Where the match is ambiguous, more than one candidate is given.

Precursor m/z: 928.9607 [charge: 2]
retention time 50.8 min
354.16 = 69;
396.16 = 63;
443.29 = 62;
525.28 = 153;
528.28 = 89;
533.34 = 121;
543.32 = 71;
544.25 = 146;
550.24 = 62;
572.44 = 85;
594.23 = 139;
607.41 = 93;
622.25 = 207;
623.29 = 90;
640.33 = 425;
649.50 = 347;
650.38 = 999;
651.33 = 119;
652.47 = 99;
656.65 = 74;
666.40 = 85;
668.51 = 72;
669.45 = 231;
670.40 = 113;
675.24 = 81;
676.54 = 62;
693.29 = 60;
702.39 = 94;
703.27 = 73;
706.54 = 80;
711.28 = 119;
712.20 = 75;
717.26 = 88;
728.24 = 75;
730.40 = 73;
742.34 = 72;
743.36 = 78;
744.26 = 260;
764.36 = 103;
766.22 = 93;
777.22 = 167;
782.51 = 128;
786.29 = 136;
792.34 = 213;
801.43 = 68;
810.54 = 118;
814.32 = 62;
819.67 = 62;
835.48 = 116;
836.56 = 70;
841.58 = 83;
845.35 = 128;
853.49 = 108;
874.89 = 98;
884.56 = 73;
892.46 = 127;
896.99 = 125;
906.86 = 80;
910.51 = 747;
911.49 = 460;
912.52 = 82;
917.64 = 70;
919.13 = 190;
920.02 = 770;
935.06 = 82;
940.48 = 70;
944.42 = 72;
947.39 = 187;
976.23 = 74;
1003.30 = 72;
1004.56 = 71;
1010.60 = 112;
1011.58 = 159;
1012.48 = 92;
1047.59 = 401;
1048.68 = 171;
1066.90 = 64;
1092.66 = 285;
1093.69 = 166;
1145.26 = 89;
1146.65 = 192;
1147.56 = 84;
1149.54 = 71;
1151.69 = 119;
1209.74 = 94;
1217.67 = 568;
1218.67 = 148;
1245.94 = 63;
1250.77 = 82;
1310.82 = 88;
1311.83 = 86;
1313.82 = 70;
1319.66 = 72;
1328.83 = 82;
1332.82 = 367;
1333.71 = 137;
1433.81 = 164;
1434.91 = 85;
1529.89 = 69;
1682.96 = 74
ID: TGQHTN[Deamidated]AVHGFVSMLTR (99%)
Modifications: deamidation on N6
Molecular formula: C79H125N25O25S
Monoisotopic mass: 1855.8999 Da
Mass error: +3.7 ppm
Share of listed intensity explained: 48%
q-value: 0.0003
Species: Cutibacterium granulosum
Order taken from the database: T1-H4, M14-T16
Peak annotations: 607.41 (y5), 706.54 (y6 +V), 853.49 (y7 +F), 910.51 (y8 +G), 1047.59 (y9 +H), 1146.65 (y10 +V), 1217.67 (y11 +A), 1332.82 (y12 +N[Deamidated]), 1433.81 (y13 +T), 525.28 (b5), 640.33 (b6 +N[Deamidated]), 711.28 (b7 +A), 810.54 (b8 +V), 947.39 (b9 +H), 1004.56 (b10 +G), 1151.69 (b11 +F), 1250.77 (b12 +V), 669.45 (b13²⁺ +S), 1682.96 (b16 +MLT), 835.48 (y7-H2O), 892.46 (y8-H2O), 622.25 (b6-H2O), 693.29 (b7-H2O), 792.34 (b8-H2O), 1319.66 (b13-H2O), 396.16 (a4), 920.02 (precursor-H2O²⁺), 911.49 (y8 13C), 1048.68 (y9 13C), 1147.56 (y10 13C), 1218.67 (y11 13C), 1333.71 (y12 13C), 1434.91 (y13 13C)

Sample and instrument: The biological source of the sample is Cutibacterium granulosum DSM 20700. Proteolytic enzyme: trypsin. MS/MS on Orbitrap Fusion Lumos, fragmentation by CID. The fragment scans are low resolution (about ±0.5 m/z).